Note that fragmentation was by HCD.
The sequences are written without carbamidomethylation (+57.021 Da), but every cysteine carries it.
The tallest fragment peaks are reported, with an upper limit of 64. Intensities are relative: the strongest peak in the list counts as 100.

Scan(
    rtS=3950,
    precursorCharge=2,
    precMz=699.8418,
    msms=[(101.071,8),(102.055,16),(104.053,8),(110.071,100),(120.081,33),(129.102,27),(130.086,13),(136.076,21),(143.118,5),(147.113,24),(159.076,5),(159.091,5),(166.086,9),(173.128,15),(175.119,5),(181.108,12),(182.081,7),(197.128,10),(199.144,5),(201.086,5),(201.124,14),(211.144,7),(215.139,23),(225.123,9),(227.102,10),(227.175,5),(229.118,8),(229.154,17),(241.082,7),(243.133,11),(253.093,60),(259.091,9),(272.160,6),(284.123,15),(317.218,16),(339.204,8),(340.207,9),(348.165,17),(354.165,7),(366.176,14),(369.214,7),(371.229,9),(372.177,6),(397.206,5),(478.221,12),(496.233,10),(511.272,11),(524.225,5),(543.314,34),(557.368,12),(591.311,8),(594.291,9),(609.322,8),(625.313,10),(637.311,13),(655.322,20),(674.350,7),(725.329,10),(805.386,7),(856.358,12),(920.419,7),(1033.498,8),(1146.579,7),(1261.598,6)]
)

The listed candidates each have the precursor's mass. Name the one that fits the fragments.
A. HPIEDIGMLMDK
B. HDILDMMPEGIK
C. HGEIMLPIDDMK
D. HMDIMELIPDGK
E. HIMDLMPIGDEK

Answer: B

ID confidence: 0.99
Interpreted peaks: imm H 110.071, b2 253.093, y5 543.314, y1-H2O 129.102, y1 147.113, b3-H2O 348.165, imm E 102.055, y3 317.218, internal-PEG 284.123, internal-DI-CO 201.124, b3 366.176, y1-NH3 130.086, b7 856.358, internal-PE 227.102, b6 725.329, b5 594.291, internal-DI 229.118, y9 1033.498, imm M 104.053, y10 1146.579, y7 805.386, y6 674.350, b6-H2O^2 354.165, y8 920.419, y11 1261.598, internal-PEGI 397.206, internal-IL 227.175